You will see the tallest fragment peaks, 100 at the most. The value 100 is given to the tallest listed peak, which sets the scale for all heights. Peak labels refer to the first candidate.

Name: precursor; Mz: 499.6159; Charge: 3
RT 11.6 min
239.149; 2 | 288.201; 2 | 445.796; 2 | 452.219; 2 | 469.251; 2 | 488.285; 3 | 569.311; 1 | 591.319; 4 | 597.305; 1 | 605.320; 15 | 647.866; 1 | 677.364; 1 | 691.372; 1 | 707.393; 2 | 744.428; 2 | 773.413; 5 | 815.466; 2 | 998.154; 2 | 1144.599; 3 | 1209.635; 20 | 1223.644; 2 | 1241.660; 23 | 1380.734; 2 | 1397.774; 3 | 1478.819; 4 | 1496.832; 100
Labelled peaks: 288.201 is y(2), 488.285 is y(4), 773.413 is y(7), 1144.599 is y(11), 1241.660 is y(12), 1397.774 is y(13), 1209.635 is b(12), 605.320 is b(12)++, 1223.644 is y(12)-H2O, 1380.734 is y(13)-NH3, 239.149 is b(2)-NH3, 707.393 is b(7)-NH3, 1496.832 is prec, 469.251 is int. PGGTR
Peptide: VRPGGTRPSTAEIR
Confidence: highly likely, 90%
Not ruled out: none found
Modifications: none | Precursor error: +2.6 ppm | Cleavages seen: 6 of 13 | Protein's organism: Brucella abortus | Measured neutral mass: 1495.826 Da

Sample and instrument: Species of origin: Brucella abortus. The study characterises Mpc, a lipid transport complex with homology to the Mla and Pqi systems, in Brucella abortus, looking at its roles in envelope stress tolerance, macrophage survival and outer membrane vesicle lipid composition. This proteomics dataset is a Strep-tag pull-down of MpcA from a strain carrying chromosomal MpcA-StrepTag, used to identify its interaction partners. Recorded for this sample: material: cell lysate; extract: Strep-tag affinity pull-down of MpcA (MagStrep XT beads). The proteins underwent trypsin digestion. Mass spectrometer used: timsTOF Pro.